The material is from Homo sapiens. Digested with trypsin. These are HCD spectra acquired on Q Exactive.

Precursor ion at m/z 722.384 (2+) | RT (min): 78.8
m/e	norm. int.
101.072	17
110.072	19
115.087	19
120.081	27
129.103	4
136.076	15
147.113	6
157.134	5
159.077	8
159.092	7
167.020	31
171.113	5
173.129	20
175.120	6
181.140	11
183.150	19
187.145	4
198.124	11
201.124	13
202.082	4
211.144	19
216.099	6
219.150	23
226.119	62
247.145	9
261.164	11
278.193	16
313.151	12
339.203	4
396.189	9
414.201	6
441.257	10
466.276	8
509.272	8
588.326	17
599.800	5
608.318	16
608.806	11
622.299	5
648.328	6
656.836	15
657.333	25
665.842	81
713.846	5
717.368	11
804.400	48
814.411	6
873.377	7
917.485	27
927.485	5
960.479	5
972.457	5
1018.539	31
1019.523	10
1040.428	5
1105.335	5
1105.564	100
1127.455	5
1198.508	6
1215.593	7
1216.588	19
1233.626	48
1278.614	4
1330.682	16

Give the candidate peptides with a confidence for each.
* IPQSTLSEFYPR[+6.0201] | 0.99

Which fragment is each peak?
{"101.072": "imm. Q", "120.081": "imm. F", "136.076": "imm. Y", "173.129": "internal LS-CO", "181.140": "y1+", "183.150": "a2+", "198.124": "internal PQ-CO", "201.124": "internal LS", "211.144": "b2+", "216.099": "internal QS", "226.119": "internal PQ", "261.164": "y2-NH3+", "278.193": "y2+", "313.151": "internal PQS", "339.203": "b3+", "414.201": "internal PQST", "441.257": "y3+", "509.272": "b5-H2O+", "588.326": "y4+", "608.806": "y10-NH3++", "656.836": "y11-H2O++", "657.333": "y11-NH3++", "665.842": "y11++", "717.368": "y5+", "804.400": "y6+", "917.485": "y7+", "1018.539": "y8+", "1105.564": "y9+", "1216.588": "y10-NH3+", "1233.626": "y10+", "1330.682": "y11+"}

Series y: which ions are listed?
y1, y2, y3, y4, y5, y6, y7, y8, y9, y10 and y11.

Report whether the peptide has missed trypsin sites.
None.